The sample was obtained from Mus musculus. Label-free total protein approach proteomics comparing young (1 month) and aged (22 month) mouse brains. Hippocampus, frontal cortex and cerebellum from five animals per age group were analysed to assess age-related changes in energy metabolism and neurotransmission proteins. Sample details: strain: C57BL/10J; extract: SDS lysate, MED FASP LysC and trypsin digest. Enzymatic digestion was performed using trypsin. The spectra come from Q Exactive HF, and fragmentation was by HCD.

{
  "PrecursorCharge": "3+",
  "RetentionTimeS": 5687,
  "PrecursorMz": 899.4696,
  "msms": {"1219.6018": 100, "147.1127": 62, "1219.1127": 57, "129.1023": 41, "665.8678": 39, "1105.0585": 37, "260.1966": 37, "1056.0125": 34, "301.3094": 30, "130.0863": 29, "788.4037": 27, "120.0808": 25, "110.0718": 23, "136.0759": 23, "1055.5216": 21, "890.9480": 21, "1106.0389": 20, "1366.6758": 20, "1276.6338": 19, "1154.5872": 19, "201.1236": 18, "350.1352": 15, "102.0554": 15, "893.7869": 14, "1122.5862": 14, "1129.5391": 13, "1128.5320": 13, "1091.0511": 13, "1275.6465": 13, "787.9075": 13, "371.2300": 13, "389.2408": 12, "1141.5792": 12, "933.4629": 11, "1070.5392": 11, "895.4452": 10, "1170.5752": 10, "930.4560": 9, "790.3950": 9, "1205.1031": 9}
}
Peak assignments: 147.1127 is y1, 260.1966 is y2, 389.2408 is y3, 665.8678 is y12^2, 787.9075 is y14^2, 930.4560 is y17^2, 1170.5752 is y21^2, 201.1236 is b2, 1122.5862 is b10, 1366.6758 is b12, 1055.5216 is b19^2, 1105.0585 is b20^2, 1154.5872 is b21^2, 1219.1127 is b22^2, 1275.6465 is b23^2, 129.1023 is y1-18, 130.0863 is y1-17, 371.2300 is y3-18, 893.7869 is precursor-17^3, 102.0554 is imm. E, 120.0808 is imm. F
Possible identities:
1. SLRFSVFGIDEDERNVSTGVVELK - strong, 90%
Mods: none
Elemental formula: C118H190N32O40
Error: +1.9 ppm
Explained intensity: 55%
From protein: Synaptotagmin-12 (Syt12, Q920N7)
Residues: 234-257
Precursor neutral mass: 2695.387 Da
Stretches of unproven order: S1-L2, F4-F7, G8-D10, E11-D12, E13-G19